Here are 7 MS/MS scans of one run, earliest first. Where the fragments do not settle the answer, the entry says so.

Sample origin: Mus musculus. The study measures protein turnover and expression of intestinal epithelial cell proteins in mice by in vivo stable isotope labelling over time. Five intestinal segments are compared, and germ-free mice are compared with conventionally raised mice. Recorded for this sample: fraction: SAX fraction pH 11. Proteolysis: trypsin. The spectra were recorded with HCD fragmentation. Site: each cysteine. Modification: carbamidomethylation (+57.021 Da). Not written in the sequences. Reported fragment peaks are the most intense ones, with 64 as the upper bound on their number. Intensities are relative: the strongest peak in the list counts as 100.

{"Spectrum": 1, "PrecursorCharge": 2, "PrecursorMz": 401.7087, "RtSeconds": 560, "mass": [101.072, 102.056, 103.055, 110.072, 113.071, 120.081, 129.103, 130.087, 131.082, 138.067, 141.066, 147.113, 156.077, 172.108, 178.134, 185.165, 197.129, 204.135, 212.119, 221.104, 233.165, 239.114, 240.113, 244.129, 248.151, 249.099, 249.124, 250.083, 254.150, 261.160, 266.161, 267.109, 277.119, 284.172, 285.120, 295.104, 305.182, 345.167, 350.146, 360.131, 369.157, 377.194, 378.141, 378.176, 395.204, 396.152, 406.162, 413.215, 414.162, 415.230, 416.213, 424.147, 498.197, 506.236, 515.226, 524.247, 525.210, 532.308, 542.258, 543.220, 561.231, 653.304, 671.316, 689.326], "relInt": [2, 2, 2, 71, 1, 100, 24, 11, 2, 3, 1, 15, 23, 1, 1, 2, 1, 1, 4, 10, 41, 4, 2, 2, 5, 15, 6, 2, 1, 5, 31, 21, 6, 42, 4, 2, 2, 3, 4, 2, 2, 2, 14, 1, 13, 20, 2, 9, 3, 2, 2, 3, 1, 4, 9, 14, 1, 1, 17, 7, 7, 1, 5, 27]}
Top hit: no peptide assigned

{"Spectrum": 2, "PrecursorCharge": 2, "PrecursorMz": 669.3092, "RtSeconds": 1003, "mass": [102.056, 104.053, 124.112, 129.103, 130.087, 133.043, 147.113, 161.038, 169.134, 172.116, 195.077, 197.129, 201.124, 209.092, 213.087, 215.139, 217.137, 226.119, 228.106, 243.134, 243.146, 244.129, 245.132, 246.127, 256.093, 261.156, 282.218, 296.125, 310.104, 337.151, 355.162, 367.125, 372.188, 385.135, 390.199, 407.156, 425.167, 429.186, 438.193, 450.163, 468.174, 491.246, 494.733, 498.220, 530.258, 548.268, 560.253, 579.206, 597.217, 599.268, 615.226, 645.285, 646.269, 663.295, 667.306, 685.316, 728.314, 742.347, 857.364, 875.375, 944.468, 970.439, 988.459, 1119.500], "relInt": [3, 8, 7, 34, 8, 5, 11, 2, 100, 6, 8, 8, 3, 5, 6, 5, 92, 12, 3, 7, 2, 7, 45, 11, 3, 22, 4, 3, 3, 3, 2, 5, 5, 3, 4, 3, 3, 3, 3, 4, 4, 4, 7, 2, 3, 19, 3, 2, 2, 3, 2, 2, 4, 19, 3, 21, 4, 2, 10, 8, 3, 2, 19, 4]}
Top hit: no confident match

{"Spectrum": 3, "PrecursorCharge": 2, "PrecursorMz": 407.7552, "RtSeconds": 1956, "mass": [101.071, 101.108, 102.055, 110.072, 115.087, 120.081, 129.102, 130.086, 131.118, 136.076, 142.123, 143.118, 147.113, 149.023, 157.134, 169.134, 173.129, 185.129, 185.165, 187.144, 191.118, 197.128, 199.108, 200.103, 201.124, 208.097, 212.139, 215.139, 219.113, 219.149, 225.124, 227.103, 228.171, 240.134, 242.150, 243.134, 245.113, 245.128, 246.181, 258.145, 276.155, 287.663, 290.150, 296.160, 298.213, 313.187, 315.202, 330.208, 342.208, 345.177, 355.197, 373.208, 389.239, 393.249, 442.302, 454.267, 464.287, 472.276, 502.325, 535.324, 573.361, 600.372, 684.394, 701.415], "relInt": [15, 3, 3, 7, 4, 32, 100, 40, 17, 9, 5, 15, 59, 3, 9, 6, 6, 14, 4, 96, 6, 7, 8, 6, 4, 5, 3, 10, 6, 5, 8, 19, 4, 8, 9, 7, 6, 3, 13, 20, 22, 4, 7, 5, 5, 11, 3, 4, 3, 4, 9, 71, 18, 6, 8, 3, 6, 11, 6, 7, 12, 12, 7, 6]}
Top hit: IQAILEK (confidence 45%); or LQALLEK (confidence 45%)
These differ only by I and L, which have the same mass.
Fragment ions (best match):
* 129.102 = y1-H2O
* 147.113 = y1
* 130.086 = y1-NH3
* 276.155 = y2
* 258.145 = y2-H2O
* 389.239 = y3
* 101.071 = imm Q
* 573.361 = y5
* 313.187 = b3
* 242.150 = b2
* 225.124 = b2-NH3
* 684.394 = y6-NH3
* 701.415 = y6
* 502.325 = y4
* 298.213 = internal-AIL
* 296.160 = b3-NH3
* 101.108 = imm K
* 102.055 = imm E
* 342.208 = y6-H2O²⁺

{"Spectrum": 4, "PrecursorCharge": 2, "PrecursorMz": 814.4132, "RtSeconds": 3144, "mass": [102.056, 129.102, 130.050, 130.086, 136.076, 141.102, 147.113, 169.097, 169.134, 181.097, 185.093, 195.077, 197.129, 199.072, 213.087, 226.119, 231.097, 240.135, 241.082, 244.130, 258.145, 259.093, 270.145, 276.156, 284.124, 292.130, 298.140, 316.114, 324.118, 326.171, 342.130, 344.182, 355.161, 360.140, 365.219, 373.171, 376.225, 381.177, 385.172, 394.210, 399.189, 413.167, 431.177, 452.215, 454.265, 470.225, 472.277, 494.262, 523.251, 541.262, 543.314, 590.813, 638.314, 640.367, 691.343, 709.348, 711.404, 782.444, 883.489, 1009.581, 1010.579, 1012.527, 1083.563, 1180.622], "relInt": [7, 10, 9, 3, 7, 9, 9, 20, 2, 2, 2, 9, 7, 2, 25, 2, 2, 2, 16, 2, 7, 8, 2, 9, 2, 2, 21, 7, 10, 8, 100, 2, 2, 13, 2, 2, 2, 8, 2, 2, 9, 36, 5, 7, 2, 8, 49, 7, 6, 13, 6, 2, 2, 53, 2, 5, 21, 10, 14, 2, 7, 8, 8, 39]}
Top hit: none found

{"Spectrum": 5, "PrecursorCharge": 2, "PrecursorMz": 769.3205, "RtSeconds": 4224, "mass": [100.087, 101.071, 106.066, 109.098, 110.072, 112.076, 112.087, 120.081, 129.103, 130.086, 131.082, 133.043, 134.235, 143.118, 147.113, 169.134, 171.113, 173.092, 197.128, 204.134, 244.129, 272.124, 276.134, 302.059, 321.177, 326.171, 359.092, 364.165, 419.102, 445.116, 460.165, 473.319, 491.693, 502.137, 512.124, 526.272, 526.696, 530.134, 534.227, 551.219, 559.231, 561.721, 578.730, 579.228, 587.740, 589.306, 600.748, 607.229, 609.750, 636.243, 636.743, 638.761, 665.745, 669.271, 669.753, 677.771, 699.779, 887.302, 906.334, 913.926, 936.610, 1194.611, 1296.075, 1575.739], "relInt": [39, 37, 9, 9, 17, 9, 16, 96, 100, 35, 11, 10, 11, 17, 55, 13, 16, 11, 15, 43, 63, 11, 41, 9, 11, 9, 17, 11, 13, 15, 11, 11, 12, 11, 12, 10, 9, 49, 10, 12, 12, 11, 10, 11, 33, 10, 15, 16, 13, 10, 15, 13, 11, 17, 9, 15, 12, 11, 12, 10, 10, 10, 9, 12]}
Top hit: unknown

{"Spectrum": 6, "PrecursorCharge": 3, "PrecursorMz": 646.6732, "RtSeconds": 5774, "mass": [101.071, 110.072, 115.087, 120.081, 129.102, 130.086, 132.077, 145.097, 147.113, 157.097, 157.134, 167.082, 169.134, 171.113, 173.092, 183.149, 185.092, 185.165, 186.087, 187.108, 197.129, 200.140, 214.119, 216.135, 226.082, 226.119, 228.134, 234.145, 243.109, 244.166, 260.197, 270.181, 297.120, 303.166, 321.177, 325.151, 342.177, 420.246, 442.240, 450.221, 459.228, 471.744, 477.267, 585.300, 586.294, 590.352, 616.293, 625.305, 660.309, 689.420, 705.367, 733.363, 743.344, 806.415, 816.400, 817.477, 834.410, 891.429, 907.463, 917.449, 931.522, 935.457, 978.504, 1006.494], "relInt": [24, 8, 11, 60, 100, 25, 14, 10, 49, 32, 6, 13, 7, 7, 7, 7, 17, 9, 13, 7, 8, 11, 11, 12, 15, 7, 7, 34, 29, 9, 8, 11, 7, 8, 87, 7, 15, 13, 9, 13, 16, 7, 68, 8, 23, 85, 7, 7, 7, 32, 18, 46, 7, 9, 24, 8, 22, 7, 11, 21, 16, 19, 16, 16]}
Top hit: unassigned

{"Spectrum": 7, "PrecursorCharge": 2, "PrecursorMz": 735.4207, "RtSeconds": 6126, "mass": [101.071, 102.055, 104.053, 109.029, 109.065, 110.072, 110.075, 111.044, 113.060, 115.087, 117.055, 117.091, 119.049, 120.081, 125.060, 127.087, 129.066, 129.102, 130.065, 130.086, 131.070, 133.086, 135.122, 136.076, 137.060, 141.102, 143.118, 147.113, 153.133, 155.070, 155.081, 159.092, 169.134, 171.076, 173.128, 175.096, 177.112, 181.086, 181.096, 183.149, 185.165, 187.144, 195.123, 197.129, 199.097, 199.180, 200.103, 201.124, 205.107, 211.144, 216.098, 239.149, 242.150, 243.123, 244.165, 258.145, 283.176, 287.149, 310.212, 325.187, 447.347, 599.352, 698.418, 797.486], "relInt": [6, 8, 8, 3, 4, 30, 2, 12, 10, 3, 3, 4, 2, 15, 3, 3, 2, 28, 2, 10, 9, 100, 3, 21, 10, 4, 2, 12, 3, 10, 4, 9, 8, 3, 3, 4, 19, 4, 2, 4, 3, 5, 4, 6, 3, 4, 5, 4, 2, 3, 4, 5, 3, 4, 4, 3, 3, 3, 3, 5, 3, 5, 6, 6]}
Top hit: unassigned